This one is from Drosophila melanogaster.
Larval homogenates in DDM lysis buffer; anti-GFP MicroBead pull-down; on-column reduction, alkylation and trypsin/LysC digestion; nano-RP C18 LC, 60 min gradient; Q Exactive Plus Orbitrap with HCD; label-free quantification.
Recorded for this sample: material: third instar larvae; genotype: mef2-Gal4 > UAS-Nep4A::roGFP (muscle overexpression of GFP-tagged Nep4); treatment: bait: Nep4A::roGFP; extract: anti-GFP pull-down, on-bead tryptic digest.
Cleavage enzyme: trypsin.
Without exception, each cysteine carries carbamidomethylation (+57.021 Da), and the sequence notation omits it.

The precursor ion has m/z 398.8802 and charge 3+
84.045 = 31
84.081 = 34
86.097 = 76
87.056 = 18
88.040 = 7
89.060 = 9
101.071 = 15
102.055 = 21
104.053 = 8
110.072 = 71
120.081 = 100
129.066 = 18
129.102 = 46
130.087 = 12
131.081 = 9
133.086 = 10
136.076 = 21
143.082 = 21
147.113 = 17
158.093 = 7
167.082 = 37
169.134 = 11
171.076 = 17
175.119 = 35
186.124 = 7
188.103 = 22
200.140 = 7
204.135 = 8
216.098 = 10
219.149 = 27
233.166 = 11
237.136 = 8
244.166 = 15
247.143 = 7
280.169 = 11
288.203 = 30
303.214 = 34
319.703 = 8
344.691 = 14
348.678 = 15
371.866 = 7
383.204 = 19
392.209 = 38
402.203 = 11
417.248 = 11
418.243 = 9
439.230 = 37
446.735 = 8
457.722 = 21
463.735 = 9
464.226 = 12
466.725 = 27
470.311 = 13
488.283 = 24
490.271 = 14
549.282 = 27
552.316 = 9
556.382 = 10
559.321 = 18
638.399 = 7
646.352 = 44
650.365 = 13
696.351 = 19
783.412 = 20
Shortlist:
1. NTPVHSAAELR (confidence 0.99)
Molecular formula: C50H83N17O17
Calculated monoisotopic mass: 1193.6153 Da
Backbone bonds with an ion: 8 of 10
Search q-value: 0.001
Residues the ladder does not order: N1-T2, P3-V4
Assigned peaks:
immonium E-H2O: 84.045
immonium L/I: 86.097
a1: 87.056
immonium E: 102.055
immonium H: 110.072
y1-NH3: 158.093
y1: 175.119
a2: 188.103
b2: 216.098
y2: 288.203
y7-H2O++: 383.204
y7++: 392.209
y3: 417.248
y4: 488.283
y9++: 490.271
b5: 549.282
y5: 559.321
y6: 646.352
y7: 783.412